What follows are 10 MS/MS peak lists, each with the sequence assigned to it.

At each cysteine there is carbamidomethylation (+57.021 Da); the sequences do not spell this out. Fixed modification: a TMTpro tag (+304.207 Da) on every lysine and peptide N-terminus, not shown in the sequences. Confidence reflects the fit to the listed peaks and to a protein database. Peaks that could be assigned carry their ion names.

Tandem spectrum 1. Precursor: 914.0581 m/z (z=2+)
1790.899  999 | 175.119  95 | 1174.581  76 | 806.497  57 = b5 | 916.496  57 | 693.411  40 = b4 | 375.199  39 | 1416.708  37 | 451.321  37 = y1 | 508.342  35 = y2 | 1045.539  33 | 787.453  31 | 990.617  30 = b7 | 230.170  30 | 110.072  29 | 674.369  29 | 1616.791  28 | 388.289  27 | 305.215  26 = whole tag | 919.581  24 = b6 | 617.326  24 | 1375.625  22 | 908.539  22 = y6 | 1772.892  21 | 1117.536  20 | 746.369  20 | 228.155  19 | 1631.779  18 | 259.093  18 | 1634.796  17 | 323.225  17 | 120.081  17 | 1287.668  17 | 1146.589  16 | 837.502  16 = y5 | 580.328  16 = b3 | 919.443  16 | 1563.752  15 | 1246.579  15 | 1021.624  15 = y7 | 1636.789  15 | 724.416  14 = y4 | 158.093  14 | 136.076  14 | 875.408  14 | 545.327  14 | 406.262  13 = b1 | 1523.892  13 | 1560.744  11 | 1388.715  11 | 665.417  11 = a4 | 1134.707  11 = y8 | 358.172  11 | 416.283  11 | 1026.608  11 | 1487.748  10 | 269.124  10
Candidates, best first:
1. TSSIIIALTDGK (prob. 0.90)

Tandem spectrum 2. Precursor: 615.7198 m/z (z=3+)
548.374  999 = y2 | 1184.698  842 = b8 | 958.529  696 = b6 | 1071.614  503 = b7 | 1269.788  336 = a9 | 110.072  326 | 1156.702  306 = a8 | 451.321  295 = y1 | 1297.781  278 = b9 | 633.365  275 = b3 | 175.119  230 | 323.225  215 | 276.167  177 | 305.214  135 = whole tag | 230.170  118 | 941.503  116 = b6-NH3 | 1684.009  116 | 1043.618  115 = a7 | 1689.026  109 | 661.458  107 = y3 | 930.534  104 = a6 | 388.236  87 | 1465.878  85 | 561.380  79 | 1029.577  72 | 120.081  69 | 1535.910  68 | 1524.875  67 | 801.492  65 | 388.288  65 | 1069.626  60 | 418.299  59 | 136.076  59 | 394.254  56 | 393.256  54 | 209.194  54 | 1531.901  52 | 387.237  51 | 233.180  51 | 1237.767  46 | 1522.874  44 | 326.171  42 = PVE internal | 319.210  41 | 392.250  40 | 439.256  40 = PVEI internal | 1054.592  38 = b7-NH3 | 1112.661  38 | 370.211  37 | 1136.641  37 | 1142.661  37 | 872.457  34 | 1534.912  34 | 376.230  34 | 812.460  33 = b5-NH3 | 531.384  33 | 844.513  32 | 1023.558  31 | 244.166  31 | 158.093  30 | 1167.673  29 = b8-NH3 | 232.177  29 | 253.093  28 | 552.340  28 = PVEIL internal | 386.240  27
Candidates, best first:
1. GRDPVEILIPK (prob. 0.99)

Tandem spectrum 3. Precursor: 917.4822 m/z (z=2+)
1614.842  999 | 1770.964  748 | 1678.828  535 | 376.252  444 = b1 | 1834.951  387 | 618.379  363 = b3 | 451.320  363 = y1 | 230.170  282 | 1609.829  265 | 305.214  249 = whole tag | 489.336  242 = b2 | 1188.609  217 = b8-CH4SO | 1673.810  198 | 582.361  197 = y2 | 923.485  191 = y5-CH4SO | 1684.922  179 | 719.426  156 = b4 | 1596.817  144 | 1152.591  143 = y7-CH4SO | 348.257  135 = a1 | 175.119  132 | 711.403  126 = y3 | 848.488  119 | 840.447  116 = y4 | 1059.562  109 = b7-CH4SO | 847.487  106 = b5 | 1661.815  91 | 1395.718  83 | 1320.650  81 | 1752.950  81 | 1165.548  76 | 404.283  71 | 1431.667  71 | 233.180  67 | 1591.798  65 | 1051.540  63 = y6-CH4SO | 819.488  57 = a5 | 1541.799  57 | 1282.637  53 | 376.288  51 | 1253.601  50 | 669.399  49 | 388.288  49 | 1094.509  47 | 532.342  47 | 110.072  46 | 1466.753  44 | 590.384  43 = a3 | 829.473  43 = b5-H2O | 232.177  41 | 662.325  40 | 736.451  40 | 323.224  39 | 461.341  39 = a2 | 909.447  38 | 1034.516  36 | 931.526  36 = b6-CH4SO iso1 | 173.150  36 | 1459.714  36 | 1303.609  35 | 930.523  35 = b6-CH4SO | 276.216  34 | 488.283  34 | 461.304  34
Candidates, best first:
1. ALETQM[Oxidation]EEMK (prob. 0.99)

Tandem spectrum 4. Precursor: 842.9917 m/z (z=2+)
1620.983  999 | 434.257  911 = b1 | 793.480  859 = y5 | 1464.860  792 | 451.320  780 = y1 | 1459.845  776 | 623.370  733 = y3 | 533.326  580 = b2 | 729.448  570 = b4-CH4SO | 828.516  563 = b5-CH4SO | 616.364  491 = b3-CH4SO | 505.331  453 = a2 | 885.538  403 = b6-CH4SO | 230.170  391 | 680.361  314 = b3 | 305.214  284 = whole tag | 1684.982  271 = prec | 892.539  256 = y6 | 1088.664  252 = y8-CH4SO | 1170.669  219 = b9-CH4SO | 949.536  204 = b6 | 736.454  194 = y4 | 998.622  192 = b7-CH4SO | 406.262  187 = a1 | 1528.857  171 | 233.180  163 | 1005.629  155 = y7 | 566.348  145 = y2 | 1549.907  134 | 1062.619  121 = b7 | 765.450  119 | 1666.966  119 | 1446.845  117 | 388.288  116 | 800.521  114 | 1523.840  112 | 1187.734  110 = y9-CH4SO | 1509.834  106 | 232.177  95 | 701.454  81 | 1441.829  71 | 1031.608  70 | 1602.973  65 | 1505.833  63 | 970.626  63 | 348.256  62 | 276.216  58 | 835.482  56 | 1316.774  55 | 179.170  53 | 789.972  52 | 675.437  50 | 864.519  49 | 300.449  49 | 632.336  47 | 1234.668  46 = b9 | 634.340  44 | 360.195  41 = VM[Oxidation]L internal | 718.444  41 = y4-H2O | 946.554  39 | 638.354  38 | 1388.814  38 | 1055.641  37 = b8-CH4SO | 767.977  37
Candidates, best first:
1. EVM[Oxidation]LVGIGDK (prob. 0.99)

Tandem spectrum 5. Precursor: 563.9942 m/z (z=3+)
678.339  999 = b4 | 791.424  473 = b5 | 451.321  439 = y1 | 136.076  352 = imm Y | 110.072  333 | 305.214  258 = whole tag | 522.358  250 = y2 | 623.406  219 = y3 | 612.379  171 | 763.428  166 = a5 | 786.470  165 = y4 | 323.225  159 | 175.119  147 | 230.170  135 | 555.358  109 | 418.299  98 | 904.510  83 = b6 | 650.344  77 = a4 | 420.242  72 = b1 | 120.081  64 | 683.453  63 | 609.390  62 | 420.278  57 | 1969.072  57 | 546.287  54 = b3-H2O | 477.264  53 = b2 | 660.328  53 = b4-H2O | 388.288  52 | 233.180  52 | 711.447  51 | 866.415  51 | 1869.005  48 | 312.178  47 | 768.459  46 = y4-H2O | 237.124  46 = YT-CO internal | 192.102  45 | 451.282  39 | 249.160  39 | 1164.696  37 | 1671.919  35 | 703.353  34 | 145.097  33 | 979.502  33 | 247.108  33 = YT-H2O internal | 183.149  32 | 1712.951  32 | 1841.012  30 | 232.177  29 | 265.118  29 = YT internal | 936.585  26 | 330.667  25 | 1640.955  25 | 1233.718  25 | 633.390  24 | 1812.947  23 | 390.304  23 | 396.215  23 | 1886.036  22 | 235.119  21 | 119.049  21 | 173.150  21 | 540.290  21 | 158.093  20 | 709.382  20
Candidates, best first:
1. DGSNIIYTAK (prob. 0.99)

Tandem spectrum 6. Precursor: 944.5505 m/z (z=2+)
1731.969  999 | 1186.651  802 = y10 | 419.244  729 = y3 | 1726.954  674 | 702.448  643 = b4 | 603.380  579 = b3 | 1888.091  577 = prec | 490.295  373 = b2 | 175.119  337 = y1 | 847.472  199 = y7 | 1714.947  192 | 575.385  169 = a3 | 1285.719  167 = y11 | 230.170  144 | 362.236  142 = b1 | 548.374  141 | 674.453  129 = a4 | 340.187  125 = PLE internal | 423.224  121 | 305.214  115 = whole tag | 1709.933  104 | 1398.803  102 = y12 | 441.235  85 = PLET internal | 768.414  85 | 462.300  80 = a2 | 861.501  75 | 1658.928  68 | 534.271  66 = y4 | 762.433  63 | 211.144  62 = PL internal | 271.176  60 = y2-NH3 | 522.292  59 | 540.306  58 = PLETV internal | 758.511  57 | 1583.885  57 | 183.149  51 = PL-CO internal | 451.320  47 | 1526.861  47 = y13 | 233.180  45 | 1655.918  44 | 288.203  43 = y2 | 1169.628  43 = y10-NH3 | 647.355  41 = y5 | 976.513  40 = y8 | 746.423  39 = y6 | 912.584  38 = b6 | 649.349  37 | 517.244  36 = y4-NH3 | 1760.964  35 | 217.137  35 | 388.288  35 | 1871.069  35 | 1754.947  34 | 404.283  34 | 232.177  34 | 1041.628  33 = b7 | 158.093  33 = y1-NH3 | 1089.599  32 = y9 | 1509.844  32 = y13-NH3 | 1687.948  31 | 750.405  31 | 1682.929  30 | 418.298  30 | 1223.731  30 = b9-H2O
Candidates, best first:
1. GQLVPLETVLDMLR (prob. 0.99)

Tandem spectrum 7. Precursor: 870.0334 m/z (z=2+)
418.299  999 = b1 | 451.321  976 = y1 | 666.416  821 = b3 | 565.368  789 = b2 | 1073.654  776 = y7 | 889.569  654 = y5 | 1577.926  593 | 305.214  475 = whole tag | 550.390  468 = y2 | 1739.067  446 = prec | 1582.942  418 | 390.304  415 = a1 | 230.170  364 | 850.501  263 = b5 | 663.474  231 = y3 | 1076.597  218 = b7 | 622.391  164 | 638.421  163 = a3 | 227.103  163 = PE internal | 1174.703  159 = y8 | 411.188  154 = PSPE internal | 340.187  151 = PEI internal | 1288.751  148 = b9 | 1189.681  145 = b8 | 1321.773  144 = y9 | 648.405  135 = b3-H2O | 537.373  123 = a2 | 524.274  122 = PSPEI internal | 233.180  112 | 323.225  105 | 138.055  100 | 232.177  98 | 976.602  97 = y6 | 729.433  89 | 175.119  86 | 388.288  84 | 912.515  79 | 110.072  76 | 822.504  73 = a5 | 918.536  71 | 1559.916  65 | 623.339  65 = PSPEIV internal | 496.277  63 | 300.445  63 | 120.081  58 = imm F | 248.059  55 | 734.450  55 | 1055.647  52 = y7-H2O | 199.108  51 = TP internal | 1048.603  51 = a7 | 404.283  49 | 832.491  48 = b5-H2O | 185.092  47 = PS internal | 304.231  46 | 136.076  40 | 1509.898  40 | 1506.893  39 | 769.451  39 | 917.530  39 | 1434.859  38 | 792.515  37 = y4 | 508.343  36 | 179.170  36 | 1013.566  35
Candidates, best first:
1. LFTPSPEIVK (prob. 0.99)

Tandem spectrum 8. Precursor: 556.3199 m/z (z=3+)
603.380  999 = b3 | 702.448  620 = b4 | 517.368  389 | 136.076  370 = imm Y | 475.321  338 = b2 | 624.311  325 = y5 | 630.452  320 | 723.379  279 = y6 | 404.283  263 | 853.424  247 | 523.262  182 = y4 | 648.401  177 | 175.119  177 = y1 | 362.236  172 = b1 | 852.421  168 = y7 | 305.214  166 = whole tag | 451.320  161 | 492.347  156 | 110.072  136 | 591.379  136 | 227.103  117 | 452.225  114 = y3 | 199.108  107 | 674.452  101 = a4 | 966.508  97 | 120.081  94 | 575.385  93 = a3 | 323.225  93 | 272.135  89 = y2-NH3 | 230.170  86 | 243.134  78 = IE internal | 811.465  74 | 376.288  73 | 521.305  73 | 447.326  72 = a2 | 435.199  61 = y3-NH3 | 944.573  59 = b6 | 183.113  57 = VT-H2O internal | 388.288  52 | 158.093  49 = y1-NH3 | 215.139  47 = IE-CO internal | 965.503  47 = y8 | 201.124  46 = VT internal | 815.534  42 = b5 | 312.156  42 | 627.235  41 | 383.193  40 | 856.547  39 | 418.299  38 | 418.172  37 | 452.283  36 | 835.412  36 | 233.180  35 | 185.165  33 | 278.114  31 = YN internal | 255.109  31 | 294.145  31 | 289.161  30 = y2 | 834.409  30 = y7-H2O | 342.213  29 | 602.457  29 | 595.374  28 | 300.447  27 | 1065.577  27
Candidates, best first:
1. GLQVIEVTAYNR (prob. 0.99)

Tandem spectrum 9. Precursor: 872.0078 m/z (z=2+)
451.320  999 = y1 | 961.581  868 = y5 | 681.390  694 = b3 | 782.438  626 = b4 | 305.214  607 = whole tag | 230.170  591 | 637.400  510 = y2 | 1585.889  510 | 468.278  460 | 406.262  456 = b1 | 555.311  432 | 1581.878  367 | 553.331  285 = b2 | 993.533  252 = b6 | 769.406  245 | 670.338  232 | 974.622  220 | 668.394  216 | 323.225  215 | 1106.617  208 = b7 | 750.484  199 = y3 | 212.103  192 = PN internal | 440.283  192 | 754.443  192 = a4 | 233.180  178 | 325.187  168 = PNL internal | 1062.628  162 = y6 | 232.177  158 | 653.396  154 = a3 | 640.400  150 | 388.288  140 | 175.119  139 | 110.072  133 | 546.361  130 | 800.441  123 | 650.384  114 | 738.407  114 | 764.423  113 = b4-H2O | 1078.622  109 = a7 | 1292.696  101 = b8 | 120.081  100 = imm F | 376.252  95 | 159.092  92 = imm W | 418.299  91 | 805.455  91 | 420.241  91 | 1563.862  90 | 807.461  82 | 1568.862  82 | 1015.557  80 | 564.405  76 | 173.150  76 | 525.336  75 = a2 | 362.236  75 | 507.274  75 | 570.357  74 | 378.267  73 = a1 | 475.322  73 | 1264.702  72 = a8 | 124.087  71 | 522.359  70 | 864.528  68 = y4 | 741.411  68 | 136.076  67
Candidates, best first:
1. TFQTPNLWK (prob. 0.99)

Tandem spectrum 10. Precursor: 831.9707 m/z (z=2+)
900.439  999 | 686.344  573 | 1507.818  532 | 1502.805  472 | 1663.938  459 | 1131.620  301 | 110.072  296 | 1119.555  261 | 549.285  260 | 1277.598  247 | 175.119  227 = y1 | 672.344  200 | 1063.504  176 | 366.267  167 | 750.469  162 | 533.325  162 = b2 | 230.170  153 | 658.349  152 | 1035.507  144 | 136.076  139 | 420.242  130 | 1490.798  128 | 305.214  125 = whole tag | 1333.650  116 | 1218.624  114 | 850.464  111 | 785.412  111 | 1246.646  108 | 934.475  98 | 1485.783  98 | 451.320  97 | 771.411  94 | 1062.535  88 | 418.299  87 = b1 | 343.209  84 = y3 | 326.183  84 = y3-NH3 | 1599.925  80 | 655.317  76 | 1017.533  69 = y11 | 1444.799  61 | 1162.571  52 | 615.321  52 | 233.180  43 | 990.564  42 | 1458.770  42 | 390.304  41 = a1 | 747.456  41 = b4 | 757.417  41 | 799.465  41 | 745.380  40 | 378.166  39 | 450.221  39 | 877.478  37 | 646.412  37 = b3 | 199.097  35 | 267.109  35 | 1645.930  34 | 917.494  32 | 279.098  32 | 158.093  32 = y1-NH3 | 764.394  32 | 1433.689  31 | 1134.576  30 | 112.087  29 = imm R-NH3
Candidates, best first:
1. LDLTGTSGTAVPAR (prob. 0.90)

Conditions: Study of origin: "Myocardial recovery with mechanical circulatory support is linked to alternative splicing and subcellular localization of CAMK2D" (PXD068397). Organism(s): Homo sapiens. The study seeks molecular signatures of myocardial recovery (reverse remodeling) after left ventricular assist device support in heart failure. Paired pre- and post-LVAD myocardial samples from responders and non-responders, plus non-failing control hearts, were profiled by RNA-seq and TMT proteomics and phosphoproteomics, with follow-up in rodent cardiomyocytes and engineered heart tissues. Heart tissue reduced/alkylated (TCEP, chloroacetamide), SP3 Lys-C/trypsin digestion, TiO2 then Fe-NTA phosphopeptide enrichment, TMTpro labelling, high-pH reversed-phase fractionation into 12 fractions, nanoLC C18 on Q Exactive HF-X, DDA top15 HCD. The protease here was trypsin. What were the spectra measured on? Q Exactive HF-X. These are deconvoluted peaks, so an ion of higher charge, the precursor included, can appear at its 1+ m/z.